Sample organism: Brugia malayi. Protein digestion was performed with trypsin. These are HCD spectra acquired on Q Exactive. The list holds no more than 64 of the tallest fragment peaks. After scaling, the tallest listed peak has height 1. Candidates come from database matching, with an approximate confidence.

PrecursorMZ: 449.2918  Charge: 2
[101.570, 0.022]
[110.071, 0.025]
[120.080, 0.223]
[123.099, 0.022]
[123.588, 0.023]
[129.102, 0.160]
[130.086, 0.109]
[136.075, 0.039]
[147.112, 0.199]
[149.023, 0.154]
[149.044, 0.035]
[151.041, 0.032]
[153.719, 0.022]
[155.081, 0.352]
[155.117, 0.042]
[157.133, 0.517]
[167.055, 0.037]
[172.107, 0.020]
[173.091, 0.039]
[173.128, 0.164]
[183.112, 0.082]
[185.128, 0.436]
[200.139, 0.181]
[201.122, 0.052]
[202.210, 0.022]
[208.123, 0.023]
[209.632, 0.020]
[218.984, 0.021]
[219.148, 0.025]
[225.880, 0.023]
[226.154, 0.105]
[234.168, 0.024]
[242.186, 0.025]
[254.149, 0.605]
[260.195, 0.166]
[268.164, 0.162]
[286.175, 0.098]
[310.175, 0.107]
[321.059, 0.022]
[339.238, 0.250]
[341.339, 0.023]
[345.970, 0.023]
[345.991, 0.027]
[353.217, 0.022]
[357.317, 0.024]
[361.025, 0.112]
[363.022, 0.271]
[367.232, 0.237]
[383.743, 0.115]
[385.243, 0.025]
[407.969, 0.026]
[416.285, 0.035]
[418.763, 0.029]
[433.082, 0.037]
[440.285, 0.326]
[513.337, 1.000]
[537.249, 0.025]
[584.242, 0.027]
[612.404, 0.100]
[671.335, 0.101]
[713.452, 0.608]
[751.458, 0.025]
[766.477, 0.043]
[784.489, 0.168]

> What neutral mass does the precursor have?
From (m/z − 1.00728) × 2 we get 896.569 Da.

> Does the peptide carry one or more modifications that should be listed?
No, none to report.

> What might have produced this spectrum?
- LATVPGVLK, high

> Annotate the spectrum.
{"y1-H2O": 129.102, "y1-NH3": 130.086, "y1": 147.112, "internal PG": 155.081, "a2": 157.133, "internal AT": 173.091, "internal TV-CO": 173.128, "internal TV-H2O": 183.112, "b2": 185.128, "internal TV": 201.122, "y2-H2O": 242.186, "internal VPG": 254.149, "y2": 260.195, "b3-H2O": 268.164, "b3": 286.175, "internal VPGV": 353.217, "b4-H2O": 367.232, "y8-H2O²⁺": 383.743, "b4": 385.243, "y4": 416.285, "p-H2O²⁺": 440.285, "y5": 513.337, "y6": 612.404, "y7": 713.452, "y8-H2O": 766.477, "y8": 784.489}

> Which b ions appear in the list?
b2, b3 and b4.

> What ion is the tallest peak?
m/z 513.337 is y5: the last 5 residues (PGVLK), charge 1+.